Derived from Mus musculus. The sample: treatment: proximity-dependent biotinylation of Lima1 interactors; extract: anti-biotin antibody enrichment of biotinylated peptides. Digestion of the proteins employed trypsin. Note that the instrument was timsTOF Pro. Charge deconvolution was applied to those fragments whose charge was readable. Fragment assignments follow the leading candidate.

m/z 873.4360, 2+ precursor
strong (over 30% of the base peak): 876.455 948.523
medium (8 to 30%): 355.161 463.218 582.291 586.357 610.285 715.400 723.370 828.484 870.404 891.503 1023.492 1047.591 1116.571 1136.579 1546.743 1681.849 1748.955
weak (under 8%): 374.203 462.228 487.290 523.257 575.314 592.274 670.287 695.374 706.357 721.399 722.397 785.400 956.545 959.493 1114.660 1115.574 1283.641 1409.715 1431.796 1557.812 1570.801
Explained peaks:
y4: 462.228
y5: 575.314
y8: 876.455
y9: 1023.492
y10: 1136.579
y11: 1283.641
b4: 463.218
b5: 610.285
b6: 723.370
b7: 870.404
y9-CH4SO: 959.493
b5-H2O: 592.274
a5: 582.291
a6: 695.374
LFDF internal: 523.257
Proposed peptide: SLFDFLM(ox)PGFLGTER 99%
Calculated monoisotopic mass: 1744.8494 Da
Matched intensity: 51%
Backbone bonds with an ion: 6 of 14
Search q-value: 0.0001
Taxon: Mus musculus
Precursor neutral mass: 1744.857 Da
Stretches of unproven order: S1-D4, P8-F10, G12-R15